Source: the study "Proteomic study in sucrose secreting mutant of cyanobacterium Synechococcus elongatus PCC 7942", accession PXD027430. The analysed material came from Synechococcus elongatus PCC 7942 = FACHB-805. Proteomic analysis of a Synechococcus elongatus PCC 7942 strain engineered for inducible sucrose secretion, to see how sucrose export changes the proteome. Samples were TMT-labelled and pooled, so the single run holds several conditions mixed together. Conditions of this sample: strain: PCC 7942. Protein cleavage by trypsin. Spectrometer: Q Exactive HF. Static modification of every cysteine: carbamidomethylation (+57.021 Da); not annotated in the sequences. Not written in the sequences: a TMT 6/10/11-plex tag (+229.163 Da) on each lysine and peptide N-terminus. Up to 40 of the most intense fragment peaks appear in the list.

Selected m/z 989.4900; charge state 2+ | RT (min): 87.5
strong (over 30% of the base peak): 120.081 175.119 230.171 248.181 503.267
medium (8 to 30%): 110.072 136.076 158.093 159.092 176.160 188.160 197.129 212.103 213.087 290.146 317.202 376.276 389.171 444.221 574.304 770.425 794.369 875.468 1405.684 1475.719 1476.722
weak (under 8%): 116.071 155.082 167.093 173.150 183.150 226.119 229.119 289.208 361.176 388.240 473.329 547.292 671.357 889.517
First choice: SADAPVWIDEVFEDR
Confidence: confident
Chemical formula: C86[13C]4H133N20[15N]O29 | Calculated mass: 1976.9683 Da | Mass error: -1.4 ppm | Share of listed intensity explained: 62% | Cleavages seen: 9 of 14 | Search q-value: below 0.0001 | Species: Synechococcus elongatus | Order not fixed by the main ion series: W7-D9, E10-E13
Fragment annotation: {"y1": 175.12, "y2": 290.15, "y6": 794.37, "y12": 1475.72, "b1": 317.20, "b2": 388.24, "b3": 503.27, "b4": 574.30, "b5": 671.36, "b6": 770.43, "y1-17": 158.09, "a1": 289.21, "PV internal": 197.13, "ID internal": 229.12, "imm(F)": 120.08, "imm(W)": 159.09, "tag ion": 230.17, "y12 13C": 1476.72}